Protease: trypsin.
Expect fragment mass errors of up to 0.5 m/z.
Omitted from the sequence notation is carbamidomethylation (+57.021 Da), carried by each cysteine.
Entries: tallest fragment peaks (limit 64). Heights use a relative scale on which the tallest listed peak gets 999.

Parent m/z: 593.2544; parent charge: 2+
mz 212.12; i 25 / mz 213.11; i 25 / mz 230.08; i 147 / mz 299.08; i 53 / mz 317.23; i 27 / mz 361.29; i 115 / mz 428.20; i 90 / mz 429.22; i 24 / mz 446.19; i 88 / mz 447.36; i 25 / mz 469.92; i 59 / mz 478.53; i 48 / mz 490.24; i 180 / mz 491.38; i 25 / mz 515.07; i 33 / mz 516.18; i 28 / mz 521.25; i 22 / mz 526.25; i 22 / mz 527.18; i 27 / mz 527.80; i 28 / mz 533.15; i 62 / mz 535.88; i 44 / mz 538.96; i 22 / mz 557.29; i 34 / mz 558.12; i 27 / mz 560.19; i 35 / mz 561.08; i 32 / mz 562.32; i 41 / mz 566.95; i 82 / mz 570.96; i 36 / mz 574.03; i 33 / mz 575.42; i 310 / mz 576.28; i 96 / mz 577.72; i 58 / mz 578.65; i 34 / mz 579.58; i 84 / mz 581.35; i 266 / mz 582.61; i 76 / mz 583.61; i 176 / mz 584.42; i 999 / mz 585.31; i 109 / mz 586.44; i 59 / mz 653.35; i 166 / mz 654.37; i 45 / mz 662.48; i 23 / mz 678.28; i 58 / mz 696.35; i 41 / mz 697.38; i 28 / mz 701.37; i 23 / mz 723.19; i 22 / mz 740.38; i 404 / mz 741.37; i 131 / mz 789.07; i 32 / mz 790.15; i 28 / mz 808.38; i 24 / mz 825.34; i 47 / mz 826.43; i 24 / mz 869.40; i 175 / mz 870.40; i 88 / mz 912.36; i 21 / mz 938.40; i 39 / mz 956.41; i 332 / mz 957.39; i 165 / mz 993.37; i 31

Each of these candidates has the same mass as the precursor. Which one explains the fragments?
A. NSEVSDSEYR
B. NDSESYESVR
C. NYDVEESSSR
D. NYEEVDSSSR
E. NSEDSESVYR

Which one? B, NDSESYESVR. Matched fragment ions of the b and y series: 2 for A, 15 for B, 1 for C, 1 for D and 7 for E.

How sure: 99%
Matched peaks: y3 +SVR (361.29) | y4 +E (490.24) | y5 +Y (653.35) | y6 +S (740.38) | y7 +E (869.40) | y8 +S (956.41) | b2 +ND (230.08) | b3 +S (317.23) | b4 +E (446.19) | b5 +S (533.15) | b6 +Y (696.35) | b7 +E (825.34) | b8 +S (912.36) | y8-18 (938.40) | b2-18 (212.12) | b2-17 (213.11) | b3-18 (299.08) | b4-18 (428.20) | b6-18 (678.28) | b9-18 (993.37) | p-18(2+) (584.42) | b4+i (447.36) | y4+i (491.38) | y5+i (654.37) | y6+i (741.37) | b7+i (826.43) | y7+i (870.40) | y8+i (957.39)